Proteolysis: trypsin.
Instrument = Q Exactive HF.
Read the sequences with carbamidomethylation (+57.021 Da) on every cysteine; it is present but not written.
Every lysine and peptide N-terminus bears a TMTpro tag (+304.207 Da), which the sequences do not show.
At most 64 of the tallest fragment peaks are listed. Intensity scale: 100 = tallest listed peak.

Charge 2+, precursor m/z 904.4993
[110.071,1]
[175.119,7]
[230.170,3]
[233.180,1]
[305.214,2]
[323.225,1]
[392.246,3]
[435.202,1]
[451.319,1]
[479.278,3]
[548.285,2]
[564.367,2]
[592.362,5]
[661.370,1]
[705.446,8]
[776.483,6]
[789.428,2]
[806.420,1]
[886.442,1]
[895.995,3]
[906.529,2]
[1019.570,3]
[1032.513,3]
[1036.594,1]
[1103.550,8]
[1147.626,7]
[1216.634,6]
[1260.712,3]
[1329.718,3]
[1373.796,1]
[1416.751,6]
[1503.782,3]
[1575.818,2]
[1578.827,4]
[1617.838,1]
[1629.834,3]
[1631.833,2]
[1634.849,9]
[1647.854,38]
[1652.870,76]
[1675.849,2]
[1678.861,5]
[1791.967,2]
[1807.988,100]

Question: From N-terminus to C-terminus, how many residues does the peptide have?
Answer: The peptide has 13 residues.

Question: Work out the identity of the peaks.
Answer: y1 175.119, y3 435.202, y4 548.285, y5 661.370, y6 789.428, y8 1032.513, y9 1103.550, y10 1216.634, y11 1329.718, y12 1416.751, b1 392.246, b2 479.278, b3 592.362, b4 705.446, b5 776.483, b7 1019.570, b8 1147.626, b9 1260.712, b10 1373.796, y7-NH3 886.442, a3 564.367, precursor 1807.988, tag ion 305.214

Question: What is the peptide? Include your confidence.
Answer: SSLLAENQILMER 0.99